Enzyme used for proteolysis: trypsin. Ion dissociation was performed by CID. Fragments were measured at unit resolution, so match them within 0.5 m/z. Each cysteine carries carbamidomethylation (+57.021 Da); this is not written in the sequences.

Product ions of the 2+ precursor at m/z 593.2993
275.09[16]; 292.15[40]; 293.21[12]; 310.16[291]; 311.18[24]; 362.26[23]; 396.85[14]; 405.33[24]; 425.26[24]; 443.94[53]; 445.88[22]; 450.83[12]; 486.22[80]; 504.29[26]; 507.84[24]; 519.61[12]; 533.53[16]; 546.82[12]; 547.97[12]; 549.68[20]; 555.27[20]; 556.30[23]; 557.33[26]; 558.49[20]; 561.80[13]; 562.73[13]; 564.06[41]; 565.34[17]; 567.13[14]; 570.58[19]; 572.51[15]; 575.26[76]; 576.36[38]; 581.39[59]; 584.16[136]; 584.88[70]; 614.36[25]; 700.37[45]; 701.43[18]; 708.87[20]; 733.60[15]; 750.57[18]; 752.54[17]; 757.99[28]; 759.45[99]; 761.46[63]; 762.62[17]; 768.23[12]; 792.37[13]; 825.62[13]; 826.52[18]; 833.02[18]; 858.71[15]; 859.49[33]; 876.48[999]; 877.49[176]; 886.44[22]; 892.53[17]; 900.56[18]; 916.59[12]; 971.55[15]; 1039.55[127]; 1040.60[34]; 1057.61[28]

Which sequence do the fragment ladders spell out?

Precursor m/z = 593.2993, charge = 2+, neutral mass = 1184.584 Da.

Stepping through the y ions from the C-terminus, beginning from water plus a proton (19.018):
y2 310.16: +291.14 = a gap that may be C(+57.02) + M, or K/Q + Y (this step gives no order)
y3 425.26: +115.10 = D
y ion 700.37: +275.11 = a gap that may be C(+57.02) + D, or F + K/Q, or K/Q + M(+15.99) (this step gives no order)
Last y ion to MH+: 485.22 = unidentified residues

In the b series, reading runs from the N-terminus and begins at a proton (1.007):
b ion 486.22: +485.21 = unidentified residues
b ion 557.33: +71.11 = A
b ion 614.36: +57.03 = G
b ion 761.46: +147.10 = F
b ion 876.48: +115.02 = D
b ion 1039.55: +163.07 = Y
Difference between MH+ less water and the last b ion: 128.03 = K/Q

What the steps support is {485.21}AGFDY(K/Q); they leave the rest open.

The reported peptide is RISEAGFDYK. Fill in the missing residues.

RISE weighs 485.260, for the gap of 485.21.
Calculated mass 1184.583 Da; observed 1184.584 Da.

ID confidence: secure, 99%
Ion assignments:
310.16: y2
425.26: y3
700.37: y6
486.22: b4
557.33: b5
614.36: b6
761.46: b7
876.48: b8
1039.55: b9
292.15: y2-H2O
555.27: y4-NH3
859.49: b8-NH3
584.16: precursor-H2O 2+
701.43: y6 isotope
762.62: b7 isotope
877.49: b8 isotope
1040.60: b9 isotope